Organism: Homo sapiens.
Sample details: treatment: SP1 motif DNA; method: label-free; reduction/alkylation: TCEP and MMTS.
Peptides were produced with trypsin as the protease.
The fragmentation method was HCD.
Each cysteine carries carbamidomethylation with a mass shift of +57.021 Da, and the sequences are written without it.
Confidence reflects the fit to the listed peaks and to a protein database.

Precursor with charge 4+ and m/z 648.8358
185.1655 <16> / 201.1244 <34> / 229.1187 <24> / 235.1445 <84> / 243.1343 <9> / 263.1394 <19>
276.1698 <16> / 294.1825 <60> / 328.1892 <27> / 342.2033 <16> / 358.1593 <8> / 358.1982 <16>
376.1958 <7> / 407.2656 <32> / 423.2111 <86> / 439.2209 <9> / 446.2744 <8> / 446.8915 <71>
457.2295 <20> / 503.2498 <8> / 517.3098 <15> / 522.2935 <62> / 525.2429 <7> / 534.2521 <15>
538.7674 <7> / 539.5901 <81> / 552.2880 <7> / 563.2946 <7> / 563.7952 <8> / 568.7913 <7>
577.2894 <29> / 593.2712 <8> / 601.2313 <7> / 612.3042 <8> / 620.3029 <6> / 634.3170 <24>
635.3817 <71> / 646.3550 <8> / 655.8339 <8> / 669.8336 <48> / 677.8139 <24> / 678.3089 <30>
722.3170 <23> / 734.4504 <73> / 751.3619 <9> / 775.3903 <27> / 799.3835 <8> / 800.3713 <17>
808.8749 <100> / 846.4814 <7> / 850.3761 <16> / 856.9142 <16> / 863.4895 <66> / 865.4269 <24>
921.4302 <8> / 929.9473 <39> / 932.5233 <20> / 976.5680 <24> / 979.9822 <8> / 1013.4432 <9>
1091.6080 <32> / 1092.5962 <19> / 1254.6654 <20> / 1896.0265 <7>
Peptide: YVKNTHATTHNAYDLEVIDIFK
How sure: secure
Other candidates: n/a
Modified residues: none; Chemical formula: C118H178N30O36; Theoretical neutral mass: 2591.3020 Da; Bonds covered: 12 of 21; Precursor neutral mass: 2591.314 Da; Stretches of unproven order: Y1-V2, K3-H10, F21-K22
Marked peaks:
y2+	294.18
y3+	407.27
y4+	522.29
y5+	635.38
y6+	734.45
y7+	863.49
y8+	976.57
y9+	1091.61
y10+	1254.67
b2+	263.14
b10++	577.29
b11++	634.32
b11+++	423.21
b12++	669.83
b12+++	446.89
b13++	751.36
b14++	808.87
b14+++	539.59
b15++	865.43
b16++	929.95
b16+++	620.30
y2-H2O+	276.17
b14-NH3++	800.37
b15-NH3++	856.91
b16-NH3++	921.43
a2+	235.14
int. DL-CO	201.12
int. DL	229.12
int. LE	243.13
int. VID	328.19
int. LEV	342.20
int. DLE	358.16
int. DLEV	457.23